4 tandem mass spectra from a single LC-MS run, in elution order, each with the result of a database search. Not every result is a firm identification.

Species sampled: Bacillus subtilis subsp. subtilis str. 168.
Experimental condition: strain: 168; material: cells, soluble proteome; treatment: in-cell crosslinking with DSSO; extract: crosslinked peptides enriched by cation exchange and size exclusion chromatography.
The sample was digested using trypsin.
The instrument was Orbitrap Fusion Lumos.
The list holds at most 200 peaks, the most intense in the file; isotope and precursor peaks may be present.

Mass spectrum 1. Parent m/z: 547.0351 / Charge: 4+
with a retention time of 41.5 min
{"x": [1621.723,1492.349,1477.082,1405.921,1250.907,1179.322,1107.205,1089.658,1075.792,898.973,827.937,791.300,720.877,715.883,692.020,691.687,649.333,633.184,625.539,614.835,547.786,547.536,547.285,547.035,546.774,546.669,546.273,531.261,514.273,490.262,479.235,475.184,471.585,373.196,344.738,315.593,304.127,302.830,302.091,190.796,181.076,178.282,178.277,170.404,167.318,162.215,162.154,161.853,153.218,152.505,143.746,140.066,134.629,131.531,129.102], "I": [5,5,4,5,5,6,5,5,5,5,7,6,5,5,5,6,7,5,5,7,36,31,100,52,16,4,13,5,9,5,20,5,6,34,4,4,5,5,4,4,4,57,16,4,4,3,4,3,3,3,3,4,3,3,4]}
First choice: LGAM(ox)AAIEIVKDPDTREPDK - fairly high, 90%
Precursor mass error: +0.8 ppm | Intensity explained: 53%
Annotated peaks: 373.196: y6++, 479.235: y8++, 471.585: y12+++, 827.937: y14++, 898.973: y16++, 531.261: b6+, 614.835: b12++, 720.877: b14++, 129.102: y1-H2O+, 547.035: parent++++, 547.285: parent++++ isotope, 547.536: parent++++ 2nd isotope, 547.786: parent++++ 3rd isotope

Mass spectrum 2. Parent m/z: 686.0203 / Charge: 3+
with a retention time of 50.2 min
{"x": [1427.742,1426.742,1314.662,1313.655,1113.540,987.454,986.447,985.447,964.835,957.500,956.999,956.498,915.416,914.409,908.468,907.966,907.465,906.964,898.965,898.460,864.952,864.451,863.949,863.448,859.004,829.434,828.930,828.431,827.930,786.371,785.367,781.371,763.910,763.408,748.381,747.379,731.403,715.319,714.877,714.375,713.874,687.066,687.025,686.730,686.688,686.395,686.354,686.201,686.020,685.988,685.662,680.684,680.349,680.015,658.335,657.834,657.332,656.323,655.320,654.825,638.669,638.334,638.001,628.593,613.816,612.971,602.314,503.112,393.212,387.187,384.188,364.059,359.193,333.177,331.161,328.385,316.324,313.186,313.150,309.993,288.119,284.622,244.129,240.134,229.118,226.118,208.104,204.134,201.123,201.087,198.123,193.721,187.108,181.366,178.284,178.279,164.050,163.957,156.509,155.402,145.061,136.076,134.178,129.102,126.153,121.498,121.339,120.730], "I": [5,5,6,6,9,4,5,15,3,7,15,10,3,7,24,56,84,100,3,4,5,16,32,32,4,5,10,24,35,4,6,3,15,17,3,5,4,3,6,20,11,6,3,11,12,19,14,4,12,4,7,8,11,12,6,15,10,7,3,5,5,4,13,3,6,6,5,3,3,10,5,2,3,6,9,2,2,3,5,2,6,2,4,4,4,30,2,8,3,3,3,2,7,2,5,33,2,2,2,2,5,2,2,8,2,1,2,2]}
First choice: KDSPTLDELLDQITPENK - low, 60%
Annotated peaks: 863.448: y15++, 906.964: y16++, 244.129: b2+, 331.161: b3+, 898.460: b16++, 129.102: y1-H2O+, 226.118: b2-H2O+, 313.150: b3-H2O+, 680.015: parent-H2O+++, 686.020: parent+++, 680.349: parent-H2O+++ isotope, 680.684: parent-H2O+++ 2nd isotope, 686.354: parent+++ isotope, 686.688: parent+++ 2nd isotope, 687.025: parent+++ 3rd isotope, 863.949: y15++ isotope, 864.451: y15++ 2nd isotope, 864.952: y15++ 3rd isotope, 898.965: b16++ isotope, 907.465: y16++ isotope, 907.966: y16++ 2nd isotope, 908.468: y16++ 3rd isotope

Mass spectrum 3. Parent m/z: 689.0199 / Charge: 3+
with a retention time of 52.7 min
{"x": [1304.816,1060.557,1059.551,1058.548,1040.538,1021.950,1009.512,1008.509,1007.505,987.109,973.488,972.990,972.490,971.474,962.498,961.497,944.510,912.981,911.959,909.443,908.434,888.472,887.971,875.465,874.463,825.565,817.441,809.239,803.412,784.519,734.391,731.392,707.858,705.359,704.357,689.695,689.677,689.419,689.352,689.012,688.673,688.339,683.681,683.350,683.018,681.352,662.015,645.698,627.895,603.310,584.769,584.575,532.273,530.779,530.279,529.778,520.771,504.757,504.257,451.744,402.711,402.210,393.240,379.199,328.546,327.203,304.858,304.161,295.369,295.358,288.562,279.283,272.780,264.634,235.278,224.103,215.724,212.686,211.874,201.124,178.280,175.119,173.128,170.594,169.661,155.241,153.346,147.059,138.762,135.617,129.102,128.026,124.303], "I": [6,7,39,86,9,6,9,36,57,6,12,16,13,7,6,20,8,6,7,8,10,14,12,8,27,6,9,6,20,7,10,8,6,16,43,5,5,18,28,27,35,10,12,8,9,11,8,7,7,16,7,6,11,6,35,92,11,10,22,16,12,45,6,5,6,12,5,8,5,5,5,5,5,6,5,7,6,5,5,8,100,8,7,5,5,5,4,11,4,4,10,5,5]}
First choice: KPYVM[+15.9949]VC[+71.0371]VPSGITAVEER - fairly high, 90%
Annotated peaks: 175.119: y1+, 304.161: y2+, 532.273: y4+, 603.310: y5+, 704.357: y6+, 817.441: y7+, 874.463: y8+, 961.497: y9+, 1058.548: y10+, 529.778: y10++, 734.391: b6+, 908.434: b7+, 1007.505: b8+, 504.257: b8++, 681.352: b12++, 1040.538: y10-H2O+, 520.771: y10-H2O++, 683.018: parent-H2O+++, 504.757: b8++ isotope, 530.279: y10++ isotope, 530.779: y10++ 2nd isotope, 683.350: parent-H2O+++ isotope, 683.681: parent-H2O+++ 2nd isotope, 705.359: y6+ isotope, 875.465: y8+ isotope, 909.443: b7+ isotope, 962.498: y9+ isotope, 1008.509: b8+ isotope, 1009.512: b8+ 2nd isotope, 1059.551: y10+ isotope, 1060.557: y10+ 2nd isotope

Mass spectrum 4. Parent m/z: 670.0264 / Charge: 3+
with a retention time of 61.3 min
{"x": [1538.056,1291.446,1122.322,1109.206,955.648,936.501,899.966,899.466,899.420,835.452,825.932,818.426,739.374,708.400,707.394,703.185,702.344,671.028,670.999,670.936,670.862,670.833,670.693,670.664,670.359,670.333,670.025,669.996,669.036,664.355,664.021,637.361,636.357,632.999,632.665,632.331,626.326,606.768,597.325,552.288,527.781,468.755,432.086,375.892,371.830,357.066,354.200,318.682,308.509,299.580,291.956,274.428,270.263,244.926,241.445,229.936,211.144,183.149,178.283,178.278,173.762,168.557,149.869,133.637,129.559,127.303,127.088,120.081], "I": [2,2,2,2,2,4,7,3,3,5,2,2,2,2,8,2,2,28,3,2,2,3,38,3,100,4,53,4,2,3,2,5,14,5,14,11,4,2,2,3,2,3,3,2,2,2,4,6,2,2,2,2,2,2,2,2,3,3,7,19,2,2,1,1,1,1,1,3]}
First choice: IPFTNELGSLTQAPNHLR - fairly high, 90%
Precursor mass error: +1.8 ppm | Intensity explained: 67%
Annotated peaks: 636.357: y5+, 318.682: y5++, 707.394: y6+, 354.200: y6++, 835.452: y7+, 936.501: y8+, 468.755: y8++, 597.325: y11++, 825.932: y15++, 899.466: y16++, 632.331: y17+++, 211.144: b2+, 702.344: b6+, 818.426: y7-NH3+, 183.149: a2+, 664.021: parent-H2O+++, 664.355: parent-NH3+++, 670.025: parent+++, 120.081: F immonium, 632.665: y17+++ isotope, 632.999: y17+++ 2nd isotope, 637.361: y5+ isotope, 670.359: parent+++ isotope, 670.693: parent+++ 2nd isotope, 708.400: y6+ isotope